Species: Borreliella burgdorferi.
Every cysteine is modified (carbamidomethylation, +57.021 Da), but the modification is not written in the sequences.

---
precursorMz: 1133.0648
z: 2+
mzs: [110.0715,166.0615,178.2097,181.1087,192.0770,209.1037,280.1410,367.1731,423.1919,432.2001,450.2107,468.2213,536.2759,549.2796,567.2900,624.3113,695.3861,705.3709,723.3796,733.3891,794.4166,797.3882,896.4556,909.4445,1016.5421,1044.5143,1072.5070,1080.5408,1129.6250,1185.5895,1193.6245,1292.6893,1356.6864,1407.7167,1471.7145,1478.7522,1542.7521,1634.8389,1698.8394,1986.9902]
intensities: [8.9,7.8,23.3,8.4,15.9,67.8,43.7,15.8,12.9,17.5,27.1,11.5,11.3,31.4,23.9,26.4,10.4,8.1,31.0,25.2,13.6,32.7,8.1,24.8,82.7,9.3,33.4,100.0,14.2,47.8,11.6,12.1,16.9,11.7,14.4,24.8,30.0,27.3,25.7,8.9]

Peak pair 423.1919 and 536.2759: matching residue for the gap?
That is a gap of 113.0840, so it matches leucine or isoleucine (L/I) (residue mass 113.0841).

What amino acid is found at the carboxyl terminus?
Residue: lysine (K).

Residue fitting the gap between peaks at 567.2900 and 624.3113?
Peak-to-peak difference 57.0213; matches glycine (G), residue mass 57.0215.

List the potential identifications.
* AHASTVGVADYLPSVGGFLM(+15.99)EK [99%]

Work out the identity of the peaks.
immonium H = 110.0715; a2 = 181.1087; b2 = 209.1037; b3 = 280.1410; b4 = 367.1731; y3 = 423.1919; b5-H2O = 450.2107; b5 = 468.2213; y4 = 536.2759; b6-H2O = 549.2796; b6 = 567.2900; b7 = 624.3113; a8 = 695.3861; b8-H2O = 705.3709; b8 = 723.3796; y7-CH4SO = 733.3891; b9 = 794.4166; y7 = 797.3882; y8 = 896.4556; b10 = 909.4445; y10-CH4SO = 1016.5421; a11 = 1044.5143; b11 = 1072.5070; y10 = 1080.5408; y11-CH4SO = 1129.6250; b12 = 1185.5895; y11 = 1193.6245; y12-CH4SO = 1292.6893; y12 = 1356.6864; y13-CH4SO = 1407.7167; y13 = 1471.7145; y14-CH4SO = 1478.7522; y14 = 1542.7521; y16-CH4SO = 1634.8389; y16 = 1698.8394